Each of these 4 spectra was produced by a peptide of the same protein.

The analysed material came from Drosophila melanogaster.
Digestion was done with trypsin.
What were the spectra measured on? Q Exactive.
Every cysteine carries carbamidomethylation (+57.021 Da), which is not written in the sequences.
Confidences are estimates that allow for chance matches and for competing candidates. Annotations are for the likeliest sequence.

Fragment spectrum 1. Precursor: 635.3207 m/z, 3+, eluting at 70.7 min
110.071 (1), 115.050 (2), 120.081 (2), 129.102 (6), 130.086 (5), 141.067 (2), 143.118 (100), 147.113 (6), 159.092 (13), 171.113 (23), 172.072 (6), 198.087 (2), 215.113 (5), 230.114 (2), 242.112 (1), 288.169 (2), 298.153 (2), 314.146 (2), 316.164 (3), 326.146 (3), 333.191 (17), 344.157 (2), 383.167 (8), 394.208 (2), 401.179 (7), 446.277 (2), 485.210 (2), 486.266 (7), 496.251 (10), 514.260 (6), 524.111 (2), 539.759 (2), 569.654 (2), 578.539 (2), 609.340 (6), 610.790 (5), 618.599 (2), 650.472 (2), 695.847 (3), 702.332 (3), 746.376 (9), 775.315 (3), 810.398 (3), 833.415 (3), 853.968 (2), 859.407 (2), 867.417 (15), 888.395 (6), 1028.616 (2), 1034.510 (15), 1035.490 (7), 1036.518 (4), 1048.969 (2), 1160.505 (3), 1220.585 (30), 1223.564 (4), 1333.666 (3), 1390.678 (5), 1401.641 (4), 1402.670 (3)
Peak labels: 147.113 (y1+ +K), 333.191 (y2+ +W), 446.277 (y3+ +I), 609.340 (y4+ +Y), 833.415 (y6+ +SH), 1034.510 (y8+ +SN), 1220.585 (y9+ +W), 610.790 (y9++), 1333.666 (y10+ +I), 1390.678 (y11+ +G), 695.847 (y11++), 746.376 (y12++ +T), 810.398 (y14++ +GA), 867.417 (y16++ +GG), 171.113 (b2+ +AV), 514.260 (b7+), 129.102 (y1-H2O+), 130.086 (y1-NH3+), 316.164 (y2-NH3+), 496.251 (b7-H2O+), 143.118 (a2+), 486.266 (a7+), 115.050 (GG internal), 172.072 (GGG internal), 230.114 (GAT internal), 110.071 (H immonium), 159.092 (W immonium)
Best match: AVGGGATGIWSNSHYIWK
P(correct): 0.99
Next best: none

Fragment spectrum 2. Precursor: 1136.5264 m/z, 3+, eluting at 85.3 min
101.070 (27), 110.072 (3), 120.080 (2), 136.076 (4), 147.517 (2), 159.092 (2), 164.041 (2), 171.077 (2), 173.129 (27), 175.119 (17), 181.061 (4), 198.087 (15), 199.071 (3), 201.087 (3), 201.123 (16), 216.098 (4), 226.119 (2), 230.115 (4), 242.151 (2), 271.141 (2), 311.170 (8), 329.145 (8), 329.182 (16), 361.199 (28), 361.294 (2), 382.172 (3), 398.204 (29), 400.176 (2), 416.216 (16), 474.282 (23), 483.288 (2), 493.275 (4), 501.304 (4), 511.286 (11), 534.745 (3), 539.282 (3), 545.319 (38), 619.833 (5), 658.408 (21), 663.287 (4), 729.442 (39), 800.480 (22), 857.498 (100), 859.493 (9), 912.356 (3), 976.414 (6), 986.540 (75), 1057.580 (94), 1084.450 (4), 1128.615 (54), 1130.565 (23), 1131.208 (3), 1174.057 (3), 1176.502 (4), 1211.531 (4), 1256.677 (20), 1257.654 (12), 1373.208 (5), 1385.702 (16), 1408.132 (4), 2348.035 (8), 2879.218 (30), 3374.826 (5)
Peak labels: 175.119 (y1+ +R), 361.199 (y2+ +W), 474.282 (y3+ +I), 545.319 (y4+ +A), 658.408 (y5+ +L), 729.442 (y6+ +A), 800.480 (y7+ +A), 857.498 (y8+ +G), 986.540 (y9+ +E), 1057.580 (y10+ +A), 1128.615 (y11+ +A), 1256.677 (y12+ +Q), 201.123 (b2+ +SL), 329.182 (b3+ +Q), 416.216 (b4+ +S), 976.414 (b17++), 1211.531 (b22++), 619.833 (y12-H2O++), 311.170 (b3-H2O+), 398.204 (b4-H2O+), 511.286 (b5-H2O+), 173.129 (a2+), 198.087 (QS-H2O internal), 201.087 (AE internal), 216.098 (QS internal), 242.151 (LQ internal), 271.141 (QAA internal), 329.145 (VDN internal), 101.070 (Q immonium), 110.072 (H immonium), 136.076 (Y immonium), 159.092 (W immonium)
Best match: SLQSIGCSEVHVDNM[+15.9949]DYAEQAAEGAALAIWR
P(correct): 0.99
Next best: none

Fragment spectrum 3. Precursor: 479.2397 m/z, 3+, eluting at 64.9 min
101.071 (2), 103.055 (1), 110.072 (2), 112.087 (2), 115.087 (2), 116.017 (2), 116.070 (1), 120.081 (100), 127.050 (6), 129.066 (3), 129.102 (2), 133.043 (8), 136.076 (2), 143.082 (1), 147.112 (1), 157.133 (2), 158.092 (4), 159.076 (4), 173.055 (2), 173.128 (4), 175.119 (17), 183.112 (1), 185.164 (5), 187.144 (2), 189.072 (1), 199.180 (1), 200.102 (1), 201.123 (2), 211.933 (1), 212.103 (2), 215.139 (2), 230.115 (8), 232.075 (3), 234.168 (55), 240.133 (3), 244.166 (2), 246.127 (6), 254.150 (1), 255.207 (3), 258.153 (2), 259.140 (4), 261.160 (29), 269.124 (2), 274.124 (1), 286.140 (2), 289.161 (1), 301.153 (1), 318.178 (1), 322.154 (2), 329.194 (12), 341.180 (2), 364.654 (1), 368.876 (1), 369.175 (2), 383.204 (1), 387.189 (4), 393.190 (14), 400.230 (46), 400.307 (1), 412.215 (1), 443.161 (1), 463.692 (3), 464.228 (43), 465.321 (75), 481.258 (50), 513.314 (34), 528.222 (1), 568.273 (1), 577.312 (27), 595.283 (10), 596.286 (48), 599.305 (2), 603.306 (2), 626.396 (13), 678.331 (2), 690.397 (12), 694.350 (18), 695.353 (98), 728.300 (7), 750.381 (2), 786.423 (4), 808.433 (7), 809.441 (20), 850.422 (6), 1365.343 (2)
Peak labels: 175.119 (y1+ +R), 322.154 (y2+ +M[+15.9949]), 393.190 (y3+ +A), 464.228 (y4+ +A), 577.312 (y5+ +L), 289.161 (y5++), 690.397 (y6+ +I), 850.422 (y7+ +C), 173.055 (b2+ +GD), 286.140 (b3+ +L), 387.189 (b4+ +T), 158.092 (y1-NH3+), 329.194 (y3-CH4SO+), 400.230 (y4-CH4SO+), 513.314 (y5-CH4SO+), 626.396 (y6-CH4SO+), 786.423 (y7-CH4SO+), 369.175 (b4-H2O+), 568.273 (b7-H2O+), 728.300 (b8-H2O+), 112.087 (R-NH3 immonium), 133.043 (C(cam) immonium)
Best match: GDLTGAACILAAM[+15.9949]R
P(correct): 0.99
Next best: none

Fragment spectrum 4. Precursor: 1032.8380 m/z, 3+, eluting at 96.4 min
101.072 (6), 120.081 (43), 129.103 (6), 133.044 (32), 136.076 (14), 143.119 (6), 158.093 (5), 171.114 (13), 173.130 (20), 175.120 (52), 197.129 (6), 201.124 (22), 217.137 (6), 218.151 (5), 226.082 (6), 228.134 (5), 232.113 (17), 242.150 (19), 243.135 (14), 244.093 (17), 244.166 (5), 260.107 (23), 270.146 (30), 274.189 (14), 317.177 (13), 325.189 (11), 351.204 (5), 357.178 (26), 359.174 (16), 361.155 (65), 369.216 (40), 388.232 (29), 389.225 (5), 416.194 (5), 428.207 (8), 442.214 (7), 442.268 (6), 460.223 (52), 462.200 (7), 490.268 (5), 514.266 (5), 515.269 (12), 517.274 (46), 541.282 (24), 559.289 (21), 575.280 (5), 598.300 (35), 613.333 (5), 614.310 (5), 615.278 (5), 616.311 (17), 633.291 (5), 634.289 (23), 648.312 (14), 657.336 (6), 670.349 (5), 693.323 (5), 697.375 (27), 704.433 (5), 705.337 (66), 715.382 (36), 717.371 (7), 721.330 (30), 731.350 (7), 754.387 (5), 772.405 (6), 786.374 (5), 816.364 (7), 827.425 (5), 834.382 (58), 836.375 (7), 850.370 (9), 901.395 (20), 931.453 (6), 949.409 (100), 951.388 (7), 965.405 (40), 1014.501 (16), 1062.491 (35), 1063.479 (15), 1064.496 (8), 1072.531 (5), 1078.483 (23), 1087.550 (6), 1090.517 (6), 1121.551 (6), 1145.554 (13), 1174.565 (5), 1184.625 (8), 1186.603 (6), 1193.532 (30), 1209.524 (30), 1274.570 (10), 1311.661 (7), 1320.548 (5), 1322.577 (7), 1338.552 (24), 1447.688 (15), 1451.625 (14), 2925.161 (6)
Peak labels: 175.120 (y1+ +R), 274.189 (y2+ +V), 388.232 (y3+ +N), 517.274 (y4+ +E), 648.312 (y5+ +M), 705.337 (y6+ +G), 834.382 (y7+ +E), 949.409 (y8+ +D), 1062.491 (y9+ +L), 1209.524 (y10+ +M[+15.9949]), 1338.552 (y11+ +E), 201.124 (b2+ +SI), 361.155 (b3+ +C), 460.223 (b4+ +V), 559.289 (b5+ +V), 616.311 (b6+ +G), 715.382 (b7+ +V), 772.405 (b8+ +G), 1184.625 (b12+), 158.093 (y1-NH3+), 816.364 (y7-H2O+), 1274.570 (y11-CH4SO+), 1320.548 (y11-H2O+), 442.214 (b4-H2O+), 541.282 (b5-H2O+), 598.300 (b6-H2O+), 697.375 (b7-H2O+), 754.387 (b8-H2O+), 173.130 (a2+), 143.119 (GL-CO internal), 171.114 (GL internal), 226.082 (NE-H2O internal), 232.113 (CV-CO internal), 242.150 (GIA internal), 243.135 (LE internal), 244.093 (NE internal), 260.107 (CV internal), 357.178 (NEL internal), 359.174 (CVV internal), 416.194 (CVVG internal), 462.200 (AFNE internal), 120.081 (F immonium), 133.044 (C(cam) immonium)
Best match: SICVVGVGLEGIAFNELEM[+15.9949]LDEGMENVR
P(correct): 0.90
Next best: none

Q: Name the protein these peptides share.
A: Cytosol aminopeptidase (S-Lap3, Q961W5).

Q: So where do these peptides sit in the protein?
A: SICVVGVGLEGIAFNELEMLDEGMENVR (107-134), SLQSIGCSEVHVDNMDYAEQAAEGAALAIWR (143-173), GDLTGAACILAAMR (315-328), AVGGGATGIWSNSHYIWK (411-428).

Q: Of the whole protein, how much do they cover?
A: Sequence coverage is 17% (91 of 535 residues).